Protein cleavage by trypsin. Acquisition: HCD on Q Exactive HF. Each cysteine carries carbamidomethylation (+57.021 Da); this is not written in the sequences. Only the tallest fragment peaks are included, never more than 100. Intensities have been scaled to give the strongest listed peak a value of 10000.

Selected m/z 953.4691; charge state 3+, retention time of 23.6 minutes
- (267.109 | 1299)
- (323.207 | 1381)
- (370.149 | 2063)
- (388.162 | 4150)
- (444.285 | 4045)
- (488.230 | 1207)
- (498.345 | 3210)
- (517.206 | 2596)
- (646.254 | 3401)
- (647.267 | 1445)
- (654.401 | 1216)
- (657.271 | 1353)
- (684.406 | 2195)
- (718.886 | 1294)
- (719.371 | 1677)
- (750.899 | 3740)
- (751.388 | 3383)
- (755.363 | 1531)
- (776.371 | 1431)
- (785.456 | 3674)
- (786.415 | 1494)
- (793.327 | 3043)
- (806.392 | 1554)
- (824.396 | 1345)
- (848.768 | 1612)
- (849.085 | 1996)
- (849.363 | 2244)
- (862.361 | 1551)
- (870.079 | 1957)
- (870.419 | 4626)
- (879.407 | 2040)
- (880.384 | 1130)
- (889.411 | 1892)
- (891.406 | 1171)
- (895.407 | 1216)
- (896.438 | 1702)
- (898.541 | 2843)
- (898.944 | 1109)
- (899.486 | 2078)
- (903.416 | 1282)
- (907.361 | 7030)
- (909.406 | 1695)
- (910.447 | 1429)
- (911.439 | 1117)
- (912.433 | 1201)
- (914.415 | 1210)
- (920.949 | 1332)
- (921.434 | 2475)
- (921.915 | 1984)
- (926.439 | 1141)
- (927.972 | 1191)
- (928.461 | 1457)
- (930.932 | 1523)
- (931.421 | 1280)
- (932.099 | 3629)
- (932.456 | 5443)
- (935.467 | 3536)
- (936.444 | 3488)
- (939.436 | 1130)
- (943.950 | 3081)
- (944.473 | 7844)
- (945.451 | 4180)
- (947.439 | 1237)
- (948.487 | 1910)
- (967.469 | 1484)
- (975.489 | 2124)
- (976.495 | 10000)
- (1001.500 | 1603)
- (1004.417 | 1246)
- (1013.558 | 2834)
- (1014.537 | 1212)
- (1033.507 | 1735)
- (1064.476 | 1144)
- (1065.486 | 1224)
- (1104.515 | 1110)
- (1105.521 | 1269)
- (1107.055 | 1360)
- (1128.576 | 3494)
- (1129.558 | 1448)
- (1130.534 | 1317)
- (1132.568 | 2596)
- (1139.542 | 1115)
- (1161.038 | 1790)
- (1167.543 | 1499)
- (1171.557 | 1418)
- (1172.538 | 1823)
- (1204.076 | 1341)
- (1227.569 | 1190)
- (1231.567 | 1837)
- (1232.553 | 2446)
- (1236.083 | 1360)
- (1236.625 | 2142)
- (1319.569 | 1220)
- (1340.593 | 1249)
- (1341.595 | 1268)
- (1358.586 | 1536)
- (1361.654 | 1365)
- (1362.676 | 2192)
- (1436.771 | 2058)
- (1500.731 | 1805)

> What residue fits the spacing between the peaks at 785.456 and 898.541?
The separation is 113.085, consistent with leucine or isoleucine (L/I) at residue mass 113.084.

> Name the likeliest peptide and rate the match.
SYHEEFNPPKEPM[Oxidation]KDDITGEPLIR
Confidence: 0.99

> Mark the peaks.
mz,ion
323.207,internal-PPK
370.149,b3-H2O+
388.162,b3+
498.345,y4+
517.206,b4+
646.254,b5+
684.406,y6+
750.899,y13++
785.456,y7+
793.327,b6+
806.392,y14-H2O++
898.541,y8+
907.361,b7+
914.415,b15-H2O++
927.972,y16++
947.439,precursor-H2O+++
976.495,y17++
1004.417,b8+
1013.558,y9+
1107.055,y19++
1128.576,y10+
1340.593,b11-H2O+
1341.595,b11-NH3+
1358.586,b11+
1436.771,y13-CH4SO+

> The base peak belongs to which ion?
The ion observed at m/z 976.495 is y17++. It represents the last 17 residues (PPKEPMKDDITGEPLIR), charge 2+.

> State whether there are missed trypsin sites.
Yes, 2; the enzyme did not cut after K10 and K14.

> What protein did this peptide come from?
Adenylate kinase 2, mitochondrial (AK2, P54819), residues 151 to 174.

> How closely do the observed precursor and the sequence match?
Taking 953.4604 as the calculated m/z, the error equals +9.2 ppm.